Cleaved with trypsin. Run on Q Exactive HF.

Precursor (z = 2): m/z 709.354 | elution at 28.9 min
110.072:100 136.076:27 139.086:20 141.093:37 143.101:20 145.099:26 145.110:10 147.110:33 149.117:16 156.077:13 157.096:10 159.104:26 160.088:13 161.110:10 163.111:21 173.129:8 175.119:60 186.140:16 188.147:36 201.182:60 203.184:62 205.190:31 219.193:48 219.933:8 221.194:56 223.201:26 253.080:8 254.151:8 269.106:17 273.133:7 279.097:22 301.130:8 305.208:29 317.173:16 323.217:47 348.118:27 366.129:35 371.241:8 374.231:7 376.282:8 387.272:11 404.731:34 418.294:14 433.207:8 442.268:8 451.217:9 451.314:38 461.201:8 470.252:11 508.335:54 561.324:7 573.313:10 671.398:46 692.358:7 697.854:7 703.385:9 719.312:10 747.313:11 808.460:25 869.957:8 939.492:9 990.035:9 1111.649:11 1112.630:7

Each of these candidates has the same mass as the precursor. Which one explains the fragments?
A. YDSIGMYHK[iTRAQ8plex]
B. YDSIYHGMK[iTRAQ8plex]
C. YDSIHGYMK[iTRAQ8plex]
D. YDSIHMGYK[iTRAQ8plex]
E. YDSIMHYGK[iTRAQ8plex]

The peptide is YDSIMHYGK[iTRAQ8plex] (E).

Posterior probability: 0.99
Explained peaks: 110.072: imm. H; 136.076: imm. Y; 279.097: b2+; 305.208: whole tag; 348.118: b3-H2O+; 366.129: b3+; 404.731: y4++; 451.314: y1+; 461.201: b4-H2O+; 470.252: y5++; 508.335: y2+; 671.398: y3+; 719.312: a6+; 747.313: b6+; 808.460: y4+; 939.492: y5+